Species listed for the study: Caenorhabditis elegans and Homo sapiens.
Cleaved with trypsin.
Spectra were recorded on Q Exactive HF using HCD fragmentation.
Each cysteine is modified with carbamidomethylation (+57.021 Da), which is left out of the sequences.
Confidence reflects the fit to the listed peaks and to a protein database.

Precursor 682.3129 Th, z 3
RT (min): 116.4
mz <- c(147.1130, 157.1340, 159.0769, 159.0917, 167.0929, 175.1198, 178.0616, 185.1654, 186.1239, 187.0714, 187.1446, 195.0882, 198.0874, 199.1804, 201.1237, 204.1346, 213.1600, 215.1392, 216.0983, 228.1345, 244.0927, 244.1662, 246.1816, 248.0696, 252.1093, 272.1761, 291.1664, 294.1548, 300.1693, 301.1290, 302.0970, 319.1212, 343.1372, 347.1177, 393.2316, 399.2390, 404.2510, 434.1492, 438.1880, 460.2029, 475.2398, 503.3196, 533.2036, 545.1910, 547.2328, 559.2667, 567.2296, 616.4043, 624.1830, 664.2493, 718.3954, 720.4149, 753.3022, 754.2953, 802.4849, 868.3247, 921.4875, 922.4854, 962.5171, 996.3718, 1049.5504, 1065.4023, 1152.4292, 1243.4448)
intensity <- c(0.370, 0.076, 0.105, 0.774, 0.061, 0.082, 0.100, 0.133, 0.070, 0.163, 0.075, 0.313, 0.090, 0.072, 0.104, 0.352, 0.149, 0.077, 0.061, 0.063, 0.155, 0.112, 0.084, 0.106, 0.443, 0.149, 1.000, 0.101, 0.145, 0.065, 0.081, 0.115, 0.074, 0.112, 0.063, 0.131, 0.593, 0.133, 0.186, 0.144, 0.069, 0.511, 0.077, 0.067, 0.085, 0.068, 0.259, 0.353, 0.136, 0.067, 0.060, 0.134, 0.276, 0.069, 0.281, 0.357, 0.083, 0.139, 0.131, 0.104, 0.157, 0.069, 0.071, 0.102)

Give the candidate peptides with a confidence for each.
HNWEDADQSCWIVISGK (0.99)

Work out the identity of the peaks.
147.1130	y1+ +K
204.1346	y2+ +G
291.1664	y3+ +S
404.2510	y4+ +I
503.3196	y5+ +V
616.4043	y6+ +I
802.4849	y7+ +W
962.5171	y8+ +C
1049.5504	y9+ +S
252.1093	b2+ +HN
438.1880	b3+ +W
567.2296	b4+ +E
753.3022	b6+ +DA
868.3247	b7+ +D
1243.4448	b10+ +QSC
186.1239	y2-H2O+
393.2316	y7-NH3++
664.2493	b5-H2O+
1065.4023	b9-H2O+
533.2036	b9-H2O++
159.0769	internal DA-CO
185.1654	internal IV-CO
187.0714	internal DA
198.0874	internal QS-H2O
201.1237	internal IS
213.1600	internal IV
216.0983	internal QS
244.0927	internal DQ
248.0696	internal SC
272.1761	internal WI-CO
300.1693	internal WI
301.1290	internal NW
302.0970	internal DAD
319.1212	internal CW-CO
347.1177	internal CW
399.2390	internal WIV
434.1492	internal SCW
460.2029	internal CWI
547.2328	internal SCWI
559.2667	internal CWIV
159.0917	imm W

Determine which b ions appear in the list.
b2, b3, b4, b6, b7 and b10.

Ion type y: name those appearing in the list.
y1, y2, y3, y4, y5, y6, y7, y8 and y9.

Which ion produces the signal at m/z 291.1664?
m/z 291.1664 is due to y3+, that is, the last 3 residues (SGK), charge 1+.

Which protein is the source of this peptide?
Cytochrome b5 heme-binding domain-containing protein (cytb-5.2, O01816, Caenorhabditis elegans), residues 15 to 31.